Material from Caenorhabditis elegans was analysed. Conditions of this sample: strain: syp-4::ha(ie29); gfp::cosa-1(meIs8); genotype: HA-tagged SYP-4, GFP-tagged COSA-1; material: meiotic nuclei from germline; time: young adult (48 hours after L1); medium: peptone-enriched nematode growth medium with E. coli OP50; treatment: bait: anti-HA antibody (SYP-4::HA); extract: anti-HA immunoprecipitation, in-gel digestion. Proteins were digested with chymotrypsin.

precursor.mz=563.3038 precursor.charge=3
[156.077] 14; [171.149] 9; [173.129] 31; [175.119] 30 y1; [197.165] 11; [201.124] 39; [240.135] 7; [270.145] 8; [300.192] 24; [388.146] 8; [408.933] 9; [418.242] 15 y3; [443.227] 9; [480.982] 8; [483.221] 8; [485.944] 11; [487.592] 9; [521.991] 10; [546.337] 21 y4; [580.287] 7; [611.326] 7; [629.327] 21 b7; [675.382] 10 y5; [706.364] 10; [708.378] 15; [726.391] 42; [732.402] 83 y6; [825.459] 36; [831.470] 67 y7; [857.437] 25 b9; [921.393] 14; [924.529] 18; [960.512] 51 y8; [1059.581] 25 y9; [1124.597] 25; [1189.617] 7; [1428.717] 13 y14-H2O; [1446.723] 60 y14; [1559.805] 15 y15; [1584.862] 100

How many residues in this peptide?
16 residues long.

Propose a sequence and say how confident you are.
KIGGGSEVEVGEKKDR
Probability correct: 0.99

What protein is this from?
Chaperonin homolog Hsp-60, mitochondrial (hsp-60, P50140), residues 396 to 411; it is shared, with other genes numbering 1.

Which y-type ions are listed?
y1, y3, y4, y5, y6, y7, y8, y9, y14 and y15.